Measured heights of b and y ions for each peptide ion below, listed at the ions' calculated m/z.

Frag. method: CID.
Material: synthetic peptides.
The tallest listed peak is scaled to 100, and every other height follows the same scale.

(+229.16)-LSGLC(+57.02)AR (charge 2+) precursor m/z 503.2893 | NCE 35
> 175.1190 25 <y1>
> 246.1561 8 <y2>
> 288.6497 1 <y5^2+>
> 343.2543 37 <b1>
> 406.1867 6 <y3>
> 430.2863 19 <b2>
> 487.3078 43 <b3>
> 519.2708 4 <y4>
> 576.2922 23 <y5>
> 600.3918 76 <b4>
> 663.3243 100 <y6>
> 760.4225 73 <b5>
> 831.4596 48 <b6>

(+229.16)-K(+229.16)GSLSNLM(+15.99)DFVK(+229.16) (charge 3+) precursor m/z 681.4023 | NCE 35
> 376.2757 62 <y1>
> 466.3025 12 <b5^2+>
> 475.3441 50 <y2>
> 523.3240 62 <b6^2+>
> 579.8660 100 <b7^2+>
> 622.4125 88 <y3>
> 653.3837 88 <b8^2+>
> 710.8972 75 <b9^2+>
> 737.4395 50 <y4>
> 784.4313 25 <b10^2+>
> 833.9656 50 <b11^2+>
> 884.4749 25 <y5>

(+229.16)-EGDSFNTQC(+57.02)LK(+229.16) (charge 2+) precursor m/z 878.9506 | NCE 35
> 359.2128 10 <b1>
> 376.2757 22 <y1>
> 416.2343 5 <b2>
> 489.3598 8 <y2>
> 531.2612 90 <b3>
> 618.2932 8 <b4>
> 649.3904 23 <y3>
> 699.8479 2 <y10^2+>
> 765.3616 9 <b5>
> 777.4490 9 <y4>
> 980.4523 6 <b7>
> 992.5396 14 <y6>
> 1108.5109 11 <b8>
> 1139.6080 9 <y7>
> 1226.6400 100 <y8>
> 1268.5415 10 <b9>
> 1341.6670 3 <y9>
> 1381.6255 14 <b10>
> 1398.6885 17 <y10>

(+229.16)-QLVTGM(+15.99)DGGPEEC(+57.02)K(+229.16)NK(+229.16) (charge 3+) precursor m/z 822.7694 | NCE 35
> 358.2288 4 <b1>
> 471.3128 9 <b2>
> 504.3073 4 <y4^2+>
> 568.8286 9 <y5^2+>
> 570.3813 9 <b3>
> 681.8762 9 <y7^2+>
> 710.3870 4 <y8^2+>
> 738.8977 100 <y9^2+>
> 796.4111 13 <y10^2+>
> 948.9634 9 <y13^2+>
> 990.5128 17 <b7>
> 998.4976 4 <y14^2+>
> 1055.0397 9 <y15^2+>

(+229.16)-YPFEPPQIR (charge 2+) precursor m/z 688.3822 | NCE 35
> 393.2336 42 <b1>
> 490.2863 2 <b2>
> 513.3143 2 <y4>
> 610.3671 100 <y5>
> 637.3547 7 <b3>
> 739.4097 6 <y6>
> 766.3973 75 <b4>
> 863.4501 2 <b5>
> 886.4781 2 <y7>
> 983.5309 81 <y8>
> 1088.5614 4 <b7>
> 1201.6455 3 <b8>

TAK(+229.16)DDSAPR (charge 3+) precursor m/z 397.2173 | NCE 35
> 173.0921 55 <b2>
> 175.1190 3 <y1>
> 265.6786 42 <b3^2+>
> 272.1717 18 <y2>
> 273.1375 9 <y5^2+>
> 323.1921 33 <b4^2+>
> 330.6510 12 <y6^2+>
> 343.2088 27 <y3>
> 380.7056 45 <b5^2+>
> 424.2216 6 <b6^2+>
> 430.2408 100 <y4>
> 509.2800 79 <y7^2+>
> 530.3500 12 <b3>
> 544.7985 9 <y8^2+>
> 545.2678 52 <y5>
> 660.2947 27 <y6>

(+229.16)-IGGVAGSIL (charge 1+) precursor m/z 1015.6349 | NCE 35
> 343.2543 9 <b1>
> 400.2757 8 <b2>
> 457.2972 26 <b3>
> 556.3656 42 <b4>
> 559.3450 1 <y6>
> 616.3665 3 <y7>
> 627.4027 39 <b5>
> 673.3879 4 <y8>
> 684.4242 30 <b6>
> 771.4562 100 <b7>
> 884.5403 98 <b8>

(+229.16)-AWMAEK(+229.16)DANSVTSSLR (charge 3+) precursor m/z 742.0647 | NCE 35
> 231.6372 2 <y4^2+>
> 288.2030 1 <y2>
> 301.2073 16 <b1>
> 375.2350 2 <y3>
> 462.2671 4 <y4>
> 467.7513 1 <y9^2+>
> 487.2866 18 <b2>
> 525.2647 1 <y10^2+>
> 563.3148 9 <y5>
> 588.3360 34 <b6^2+>
> 618.3271 17 <b3>
> 645.8495 100 <b7^2+>
> 662.3832 9 <y6>
> 681.3680 21 <b8^2+>
> 689.3643 22 <b4>
> 703.8937 32 <y11^2+>
> 749.4152 8 <y7>
> 768.4150 14 <y12^2+>
> 781.9055 27 <b10^2+>
> 803.9335 29 <y13^2+>
> 818.4068 29 <b5>
> 831.4397 16 <b11^2+>
> 863.4581 14 <y8>
> 869.4538 26 <y14^2+>
> 881.9636 20 <b12^2+>
> 925.4796 12 <b13^2+>
> 934.4952 69 <y9>
> 962.4934 60 <y15^2+>
> 968.9956 16 <b14^2+>
> 1025.5376 38 <b15^2+>
> 1049.5222 15 <y10>
> 1175.6647 1 <b6>

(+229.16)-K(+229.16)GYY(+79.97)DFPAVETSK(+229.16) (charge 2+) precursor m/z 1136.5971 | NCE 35
> 376.2757 8 <y1>
> 463.3078 7 <y2>
> 564.3555 14 <y3>
> 587.4281 24 <b1>
> 644.4496 6 <b2>
> 656.8226 2 <b6^2+>
> 693.3980 16 <y4>
> 740.8676 2 <b8^2+>
> 792.4664 10 <y5>
> 807.5129 5 <b3>
> 814.8760 2 <y11^2+>
> 843.3867 1 <y12^2+>
> 854.9230 4 <b10^2+>
> 863.5035 4 <y6>
> 948.9629 2 <b12^2+>
> 960.5563 38 <y7>
> 1050.5426 9 <b4>
> 1107.6248 100 <y8>
> 1165.5695 90 <b5>
> 1222.6517 4 <y9>
> 1312.6379 20 <b6>
> 1409.6907 1 <b7>
> 1465.6814 3 <y10>
> 1480.7278 5 <b8>
> 1579.7963 12 <b9>
> 1628.7446 6 <y11>
> 1685.7661 19 <y12>
> 1708.8387 11 <b10>
> 1896.9185 1 <b12>

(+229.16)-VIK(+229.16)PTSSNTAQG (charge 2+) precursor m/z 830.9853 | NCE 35
> 329.2386 6 <b1>
> 442.3227 6 <b2>
> 542.8602 5 <b6^2+>
> 586.3762 5 <b7^2+>
> 643.3976 25 <b8^2+>
> 693.9215 55 <b9^2+>
> 729.4401 74 <b10^2+>
> 793.4693 100 <b11^2+>
> 799.5806 32 <b3>
> 862.3901 12 <y9>
> 997.6810 3 <b5>
> 1084.7130 1 <b6>
> 1171.7451 1 <b7>
> 1219.6479 7 <y10>
> 1285.7880 3 <b8>
> 1332.7321 6 <y11>
> 1386.8357 1 <b9>
> 1457.8728 3 <b10>